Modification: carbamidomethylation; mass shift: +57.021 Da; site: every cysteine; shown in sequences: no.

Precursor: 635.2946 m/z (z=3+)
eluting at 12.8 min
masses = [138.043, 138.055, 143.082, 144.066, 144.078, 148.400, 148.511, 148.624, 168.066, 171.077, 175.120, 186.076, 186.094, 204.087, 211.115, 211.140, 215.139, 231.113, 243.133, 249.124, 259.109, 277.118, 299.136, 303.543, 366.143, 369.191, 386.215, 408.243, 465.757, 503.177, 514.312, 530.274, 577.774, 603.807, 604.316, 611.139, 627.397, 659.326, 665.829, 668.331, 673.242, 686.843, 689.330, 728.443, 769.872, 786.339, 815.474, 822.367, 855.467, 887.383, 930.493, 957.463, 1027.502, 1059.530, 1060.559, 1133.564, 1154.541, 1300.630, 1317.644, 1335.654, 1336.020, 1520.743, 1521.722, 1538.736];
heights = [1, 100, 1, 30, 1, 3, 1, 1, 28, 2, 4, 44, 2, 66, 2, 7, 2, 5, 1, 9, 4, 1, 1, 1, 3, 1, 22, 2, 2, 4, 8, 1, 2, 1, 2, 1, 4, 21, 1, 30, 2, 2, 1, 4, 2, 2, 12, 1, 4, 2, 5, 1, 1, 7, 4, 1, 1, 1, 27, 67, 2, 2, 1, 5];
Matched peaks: {"y1 +R": 175.120, "y3 +PN": 386.215, "y4 +K": 514.312, "y5 +L": 627.397, "y6 +T": 728.443, "y7 +S": 815.474, "y7^2+": 408.243, "y8 +D": 930.493, "y8^2+": 465.757, "y9 +E": 1059.530, "y9^2+": 530.274, "y10^2+ +F": 603.807, "b2 +EF": 277.118, "b7": 822.367, "y3-17": 369.191, "b2-18": 259.109, "b4-18": 503.177, "a2": 249.124, "oxonium HexNAc fragment": 138.055, "oxonium HexNAc fragment": 144.066, "oxonium HexNAc-2H2O": 168.066, "oxonium HexNAc-H2O": 186.076, "oxonium HexNAc": 204.087, "oxonium HexHexNAc": 366.143, "Y0^2+": 668.331, "Y1^2+": 769.872, "Y0": 1335.654, "Y1": 1538.736, "int(TL)": 215.139}
Proposed sequence: EFEDSTLKPNR plus O-linked sugar of composition HexNAc2Hex1 (+568.212 Da), site not determined
Reliability: 0.90
Neutral mass: 1902.862 Da

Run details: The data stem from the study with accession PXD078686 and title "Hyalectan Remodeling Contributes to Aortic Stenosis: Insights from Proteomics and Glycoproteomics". In terms of species, the sample is from Homo sapiens. Conditions of this sample: material: aortic valve leaflet; extract: 4 M guanidine hydrochloride extract (core matrisome), deglycosylated. The digestion used trypsin. Instrument: Q Exactive HF, HCD.